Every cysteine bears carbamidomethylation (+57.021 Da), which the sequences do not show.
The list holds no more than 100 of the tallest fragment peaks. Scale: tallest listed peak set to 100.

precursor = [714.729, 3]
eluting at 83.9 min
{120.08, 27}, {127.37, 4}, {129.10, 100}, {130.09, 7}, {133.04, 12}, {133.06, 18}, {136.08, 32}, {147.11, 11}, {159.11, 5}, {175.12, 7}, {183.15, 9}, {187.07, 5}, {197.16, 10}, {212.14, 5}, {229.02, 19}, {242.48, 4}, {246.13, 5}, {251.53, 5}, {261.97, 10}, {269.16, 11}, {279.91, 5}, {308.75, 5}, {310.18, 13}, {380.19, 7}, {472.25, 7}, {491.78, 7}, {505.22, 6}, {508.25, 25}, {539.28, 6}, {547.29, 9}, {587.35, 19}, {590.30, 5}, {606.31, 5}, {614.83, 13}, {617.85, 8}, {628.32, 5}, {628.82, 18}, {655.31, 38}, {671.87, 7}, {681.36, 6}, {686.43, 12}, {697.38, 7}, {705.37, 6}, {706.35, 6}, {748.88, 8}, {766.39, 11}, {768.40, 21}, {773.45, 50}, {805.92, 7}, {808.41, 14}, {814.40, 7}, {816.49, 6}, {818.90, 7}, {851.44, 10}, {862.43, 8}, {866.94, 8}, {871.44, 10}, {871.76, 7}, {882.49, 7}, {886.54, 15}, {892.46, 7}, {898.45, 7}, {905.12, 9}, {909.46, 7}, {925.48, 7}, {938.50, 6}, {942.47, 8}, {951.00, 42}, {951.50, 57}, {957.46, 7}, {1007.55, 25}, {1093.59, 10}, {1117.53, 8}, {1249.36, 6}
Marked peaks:
951.50 y16++ 13C
773.45 y7+
951.00 y16++
136.08 imm(Y)
120.08 imm(F)
1007.55 y17++
587.35 y5+
628.82 b10++
886.54 y8+
686.43 y6+
871.44 b15++
1093.59 b9+
547.29 b9++
942.47 y16-NH3++
862.43 b15-H2O++
175.12 y1+
Sequence: KIAERYGFQYISVGELLR
Probability: 99%
Other possibilities: -
PTMs: none; Elemental formula: C99H156N26O27; Bonds covered: 9 of 17; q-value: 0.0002; Protein match: Adenylate kinase isoenzyme 5 (AK5, Q9Y6K8); Residues: 151-168; Taxon: Homo sapiens; Neutral mass: 2141.165 Da

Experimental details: The material is from Homo sapiens. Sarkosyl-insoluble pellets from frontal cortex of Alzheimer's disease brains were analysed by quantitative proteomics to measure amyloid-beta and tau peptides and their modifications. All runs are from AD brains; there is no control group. The digesting enzyme was Lys-N. MS/MS on Orbitrap Eclipse, fragmentation by HCD.